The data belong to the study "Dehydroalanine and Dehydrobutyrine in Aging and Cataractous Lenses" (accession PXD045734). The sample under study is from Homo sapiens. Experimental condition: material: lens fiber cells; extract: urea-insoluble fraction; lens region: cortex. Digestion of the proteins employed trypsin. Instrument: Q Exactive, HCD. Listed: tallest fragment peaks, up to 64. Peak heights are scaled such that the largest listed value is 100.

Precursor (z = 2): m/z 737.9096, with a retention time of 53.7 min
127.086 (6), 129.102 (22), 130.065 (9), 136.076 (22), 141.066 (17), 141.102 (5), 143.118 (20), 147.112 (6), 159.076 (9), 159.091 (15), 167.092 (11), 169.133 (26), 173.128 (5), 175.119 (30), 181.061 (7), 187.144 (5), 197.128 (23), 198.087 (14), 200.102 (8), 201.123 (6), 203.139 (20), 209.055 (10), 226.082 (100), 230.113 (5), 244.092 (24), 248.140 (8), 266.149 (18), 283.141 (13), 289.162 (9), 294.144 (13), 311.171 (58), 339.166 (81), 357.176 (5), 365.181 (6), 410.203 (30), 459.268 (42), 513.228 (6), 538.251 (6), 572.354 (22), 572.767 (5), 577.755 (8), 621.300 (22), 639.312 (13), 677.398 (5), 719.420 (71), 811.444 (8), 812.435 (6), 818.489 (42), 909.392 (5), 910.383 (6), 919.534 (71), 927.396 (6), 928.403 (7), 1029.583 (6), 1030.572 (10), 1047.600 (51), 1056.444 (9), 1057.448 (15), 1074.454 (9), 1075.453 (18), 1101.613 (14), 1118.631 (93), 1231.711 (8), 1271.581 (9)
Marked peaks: 159.076 = a(1)+; 173.128 = TV-CO internal; 175.119 = y(1)+; 200.102 = AQ internal; 201.123 = TV internal; 226.082 = b(2)-H2O+; 230.113 = QT internal; 244.092 = b(2)+; 289.162 = y(2)+; 339.166 = b(3)-H2O+; 357.176 = b(3)+; 410.203 = b(4)-H2O+; 459.268 = y(4)+; 572.354 = y(5)+; 639.312 = b(6)-H2O+; 719.420 = y(6)+; 818.489 = y(7)+; 919.534 = y(8)+; 1029.583 = y(9)-H2O+; 1030.572 = y(9)-NH3+; 1047.600 = y(9)+; 1101.613 = y(10)-NH3+; 1118.631 = y(10)+; 1231.711 = y(11)+
Hits:
1. E(+57.02)GIAQTVFLGLNR (0.50)
2. (+57.02)-EGIAQTVFLGLNR (0.10)
The site of the modification is ambiguous.
Precursor neutral mass: 1473.805 Da